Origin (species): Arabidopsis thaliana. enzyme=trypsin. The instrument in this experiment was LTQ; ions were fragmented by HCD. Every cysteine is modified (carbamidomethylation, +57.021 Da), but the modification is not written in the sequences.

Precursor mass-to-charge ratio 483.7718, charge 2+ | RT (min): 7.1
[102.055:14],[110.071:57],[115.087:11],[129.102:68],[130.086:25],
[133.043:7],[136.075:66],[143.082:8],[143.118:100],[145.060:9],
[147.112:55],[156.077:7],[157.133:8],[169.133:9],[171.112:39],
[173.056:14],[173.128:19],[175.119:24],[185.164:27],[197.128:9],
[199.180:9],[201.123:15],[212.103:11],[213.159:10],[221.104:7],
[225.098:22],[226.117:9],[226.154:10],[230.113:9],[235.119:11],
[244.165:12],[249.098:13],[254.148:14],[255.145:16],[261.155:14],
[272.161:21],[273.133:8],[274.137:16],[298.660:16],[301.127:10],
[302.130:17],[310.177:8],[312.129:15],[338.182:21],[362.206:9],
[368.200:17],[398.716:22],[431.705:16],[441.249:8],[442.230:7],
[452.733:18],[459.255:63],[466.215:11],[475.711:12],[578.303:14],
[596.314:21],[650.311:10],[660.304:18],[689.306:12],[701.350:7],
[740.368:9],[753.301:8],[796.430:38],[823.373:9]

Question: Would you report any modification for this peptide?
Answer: None to report.

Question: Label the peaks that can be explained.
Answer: 147.112 [y_1] | 261.155 [y_2] | 362.206 [y_3] | 459.255 [y_4] | 596.314 [y_5] | 298.660 [y_5^2] | 796.430 [y_7] | 398.716 [y_7^2] | 171.112 [b_2] | 272.161 [b_3] | 129.102 [y_1-H2O] | 130.086 [y_1-NH3] | 441.249 [y_4-H2O] | 442.230 [y_4-NH3] | 578.303 [y_5-H2O] | 254.148 [b_3-H2O] | 143.118 [a_2] | 244.165 [a_3] | 173.128 [int. VT-CO] | 201.123 [int. VT] | 235.119 [int. HP] | 338.182 [int. TVH] | 110.071 [H immonium]

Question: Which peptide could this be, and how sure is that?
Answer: AVTVHPTNK [very strong]

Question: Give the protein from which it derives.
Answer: Pre-mRNA-processing factor 19 homolog 2 (PRP19B, O22785), residues 314 to 322 (other genes whose proteins hold it: 2).